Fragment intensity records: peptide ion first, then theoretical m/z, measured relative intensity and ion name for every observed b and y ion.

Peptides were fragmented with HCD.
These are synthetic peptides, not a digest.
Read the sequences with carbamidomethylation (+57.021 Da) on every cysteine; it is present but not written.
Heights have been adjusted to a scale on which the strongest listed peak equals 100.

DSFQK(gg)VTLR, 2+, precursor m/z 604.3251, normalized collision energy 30
175.119,33% y1; 203.066,8% b2; 288.203,26% y2; 350.135,10% b3; 389.251,51% y3
429.761,14% y6(2+); 478.193,8% b4; 488.319,77% y4; 503.296,43% y7(2+); 546.812,13% y8(2+)
720.331,11% b5; 730.457,100% y5; 819.400,8% b6; 858.516,62% y6; 1005.584,13% y7

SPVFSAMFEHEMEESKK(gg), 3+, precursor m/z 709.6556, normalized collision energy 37
185.092,100% b2; 261.156,78% y1; 284.160,53% b3; 389.251,42% y2; 431.229,7% b4
433.208,5% y6(2+); 476.283,32% y3; 566.259,22% y8(2+); 605.325,17% y4; 704.314,16% y10(2+)
734.368,15% y5; 769.834,6% y11(2+); 805.353,12% y12(2+); 848.869,16% y13(2+); 865.408,35% y6
994.451,25% y7; 1131.510,26% y8; 1260.552,17% y9; 1407.621,11% y10

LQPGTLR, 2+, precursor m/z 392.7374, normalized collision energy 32
175.119,9% y1; 242.150,11% b2; 272.166,14% y5(2+); 288.203,1% y2; 389.251,2% y3
446.272,11% y4; 543.325,100% y5

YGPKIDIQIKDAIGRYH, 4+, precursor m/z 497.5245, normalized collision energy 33
156.077,95% y1; 221.092,21% b2; 266.635,5% y4(2+); 319.140,8% y2; 323.177,11% y5(2+)
337.679,8% b6(2+); 358.696,15% y6(2+); 394.221,4% b7(2+); 400.888,3% y10(3+); 416.209,17% y7(2+)
438.582,30% y11(3+); 446.240,5% b4; 458.250,4% b8(2+); 475.241,4% y3; 480.257,73% y8(2+)
514.619,10% y13(3+); 532.263,100% y4; 536.799,43% y9(2+); 556.986,11% b15(3+); 557.318,21% y14(3+)
559.324,9% b5; 589.669,19% y15(3+); 600.828,15% y10(2+); 608.676,37% y16(3+); 636.353,10% b11(2+)
645.347,34% y5; 657.370,12% y11(2+); 671.872,15% b12(2+); 674.351,76% b6; 714.883,28% y12(2+)
716.384,42% y6; 771.425,23% y13(2+); 787.435,25% b7; 831.411,74% y7; 835.473,12% y14(2+)
915.493,15% b8; 916.507,8% b16(2+); 959.506,19% y8; 1028.578,7% b9; 1072.590,6% y9

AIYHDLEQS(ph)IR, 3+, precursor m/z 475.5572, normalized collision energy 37
175.119,100% y1; 185.128,24% b2; 288.203,71% y2; 455.201,6% y3; 539.240,7% y8(2+)
600.278,51% b5; 713.362,14% b6; 940.414,9% y7

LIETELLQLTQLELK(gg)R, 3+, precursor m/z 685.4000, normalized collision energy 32
175.119,30% y1; 227.175,97% b2; 356.218,24% b3; 386.737,3% y5(2+); 417.257,30% y2
450.767,3% y6(2+); 457.266,19% b4; 501.291,7% y7(2+); 530.341,50% y3; 557.833,4% y8(2+)
586.308,44% b5; 621.862,8% y9(2+); 659.383,87% y4; 678.404,10% y10(2+); 699.392,31% b6
734.946,6% y11(2+); 772.468,80% y5; 799.467,7% y12(2+); 812.476,10% b7; 849.991,6% y13(2+)
900.526,65% y6; 914.512,7% y14(2+); 940.535,12% b8; 971.054,1% y15(2+); 1001.574,100% y7
1053.619,3% b9; 1114.658,62% y8; 1242.716,50% y9; 1355.801,21% y10; 1468.885,4% y11

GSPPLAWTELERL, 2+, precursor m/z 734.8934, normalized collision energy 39
132.102,3% y1; 145.061,2% b2; 242.114,7% b3; 288.203,21% y2; 339.166,6% b4
417.246,10% y3; 452.250,2% b5; 523.287,5% b6; 530.330,18% y4; 614.340,14% y10(2+)
659.372,15% y5; 662.867,54% y11(2+); 709.367,1% b7; 760.420,54% y6; 946.499,74% y7
1017.536,100% y8; 1130.620,45% y9; 1227.673,98% y10; 1324.726,5% y11

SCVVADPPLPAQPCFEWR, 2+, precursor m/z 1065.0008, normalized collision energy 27
175.119,2% y1; 248.070,6% b2; 347.138,18% b3; 361.198,4% y2; 446.207,11% b4
490.241,2% y3; 517.244,6% b5; 632.271,14% b6; 749.369,100% y12(2+); 806.882,3% y13(2+)
842.401,2% y14(2+); 891.935,2% y15(2+); 894.393,19% y6; 939.460,14% b9; 1022.451,3% y7
1190.541,25% y9; 1235.609,5% b12; 1400.678,5% y11; 1497.731,27% y12; 1612.758,4% y13